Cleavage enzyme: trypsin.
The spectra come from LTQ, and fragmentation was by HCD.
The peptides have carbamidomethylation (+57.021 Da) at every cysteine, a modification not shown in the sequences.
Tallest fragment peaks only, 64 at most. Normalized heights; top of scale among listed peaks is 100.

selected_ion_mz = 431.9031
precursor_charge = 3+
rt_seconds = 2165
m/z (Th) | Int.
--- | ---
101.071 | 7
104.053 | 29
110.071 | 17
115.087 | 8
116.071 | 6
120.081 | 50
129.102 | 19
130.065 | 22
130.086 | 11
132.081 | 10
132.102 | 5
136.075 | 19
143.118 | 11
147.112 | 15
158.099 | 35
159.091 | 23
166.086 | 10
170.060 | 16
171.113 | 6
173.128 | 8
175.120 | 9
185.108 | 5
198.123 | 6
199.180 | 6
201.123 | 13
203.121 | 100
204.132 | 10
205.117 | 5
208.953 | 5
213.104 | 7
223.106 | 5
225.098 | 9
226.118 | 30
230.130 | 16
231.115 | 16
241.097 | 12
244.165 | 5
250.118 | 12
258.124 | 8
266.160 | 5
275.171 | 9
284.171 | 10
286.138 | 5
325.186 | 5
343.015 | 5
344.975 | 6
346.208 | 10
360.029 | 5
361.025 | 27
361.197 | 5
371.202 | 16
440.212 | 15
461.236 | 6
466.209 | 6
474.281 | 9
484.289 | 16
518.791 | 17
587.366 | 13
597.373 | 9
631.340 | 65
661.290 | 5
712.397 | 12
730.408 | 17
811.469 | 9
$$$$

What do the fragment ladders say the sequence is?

The precursor at m/z 431.9031, charge 3+, has a neutral mass of 1292.687 Da.

y ladder from the C-terminus, baseline water + proton = 19.018:
y1 147.112: +128.094 = K
y2 284.171: +137.059 = H
y3 371.202: +87.031 = S
y4 484.289: +113.087 = L/I
y5 597.373: +113.084 = L/I
y6 712.397: +115.024 = D
y7 811.469: +99.072 = V
From the final y ion to the whole peptide (MH+): 482.23 = an unread stretch

So far the sequence reads <gap 482.23>VDLLSHK, with masses in place of the unread parts. Each L may be isoleucine.

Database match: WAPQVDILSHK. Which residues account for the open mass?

482.23 Da is WAPQ, whose residues add up to 482.228.
The whole peptide comes to 1292.688 Da, against 1292.687 measured.

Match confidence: secure
Assignments: 101.07 -> immonium Q | 110.07 -> immonium H | 129.10 -> y1-H2O | 130.09 -> y1-NH3 | 147.11 -> y1 | 159.09 -> immonium W | 230.13 -> a2 | 258.12 -> b2 | 266.16 -> y2-H2O | 284.17 -> y2 | 325.19 -> int(PQV) | 371.20 -> y3 | 440.21 -> int(PQVD) | 466.21 -> b4-NH3 | 484.29 -> y4 | 518.79 -> y9²⁺ | 597.37 -> y5 | 712.40 -> y6 | 811.47 -> y7